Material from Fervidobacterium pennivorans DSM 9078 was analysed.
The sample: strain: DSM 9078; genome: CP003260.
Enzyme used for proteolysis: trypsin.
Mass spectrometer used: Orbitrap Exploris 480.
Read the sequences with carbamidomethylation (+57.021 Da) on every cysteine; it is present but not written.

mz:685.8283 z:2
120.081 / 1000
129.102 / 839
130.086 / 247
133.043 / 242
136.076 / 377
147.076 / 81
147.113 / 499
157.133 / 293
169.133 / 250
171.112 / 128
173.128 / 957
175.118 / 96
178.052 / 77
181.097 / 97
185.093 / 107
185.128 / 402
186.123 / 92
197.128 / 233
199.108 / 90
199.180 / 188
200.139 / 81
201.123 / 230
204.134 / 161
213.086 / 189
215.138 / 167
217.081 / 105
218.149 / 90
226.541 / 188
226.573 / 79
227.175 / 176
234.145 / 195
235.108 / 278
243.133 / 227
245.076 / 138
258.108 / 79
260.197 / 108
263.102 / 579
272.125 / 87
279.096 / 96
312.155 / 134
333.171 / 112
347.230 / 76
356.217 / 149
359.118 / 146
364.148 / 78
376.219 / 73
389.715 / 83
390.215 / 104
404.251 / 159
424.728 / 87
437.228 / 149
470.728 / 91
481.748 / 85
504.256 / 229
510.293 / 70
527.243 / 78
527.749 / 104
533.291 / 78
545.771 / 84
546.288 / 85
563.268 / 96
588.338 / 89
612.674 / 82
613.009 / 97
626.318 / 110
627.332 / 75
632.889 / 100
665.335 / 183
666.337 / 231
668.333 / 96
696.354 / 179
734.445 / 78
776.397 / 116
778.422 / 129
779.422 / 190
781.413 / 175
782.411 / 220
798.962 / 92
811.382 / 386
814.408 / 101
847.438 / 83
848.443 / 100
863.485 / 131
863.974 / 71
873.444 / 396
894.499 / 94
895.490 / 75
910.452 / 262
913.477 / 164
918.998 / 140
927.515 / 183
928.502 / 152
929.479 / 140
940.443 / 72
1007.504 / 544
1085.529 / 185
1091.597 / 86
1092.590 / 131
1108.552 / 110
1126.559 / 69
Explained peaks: 147.113: y(1) | 204.134: y(2) | 404.251: y(4) | 533.291: y(5) | 696.354: y(6) | 811.382: y(7) | 910.452: y(8) | 1007.504: y(9) | 504.256: y(9)^2+ | 1108.552: y(10) | 263.102: b(2) | 364.148: b(3) | 129.102: y(1)-H2O | 130.086: y(1)-NH3 | 186.123: y(2)-H2O | 545.771: y(10)-H2O^2+ | 235.108: a(2) | 312.155: internal PVD | 120.081: immonium F | 136.076: immonium Y
Best hit: FDTPVDYESLGK
Estimated confidence: 0.99
Modifications: none | Theoretical neutral mass: 1369.6402 Da | Mass error: +1.4 ppm | Bonds covered: 9 of 11 | Observed mass: 1369.642 Da | Peptide ends: one end was not made by the enzyme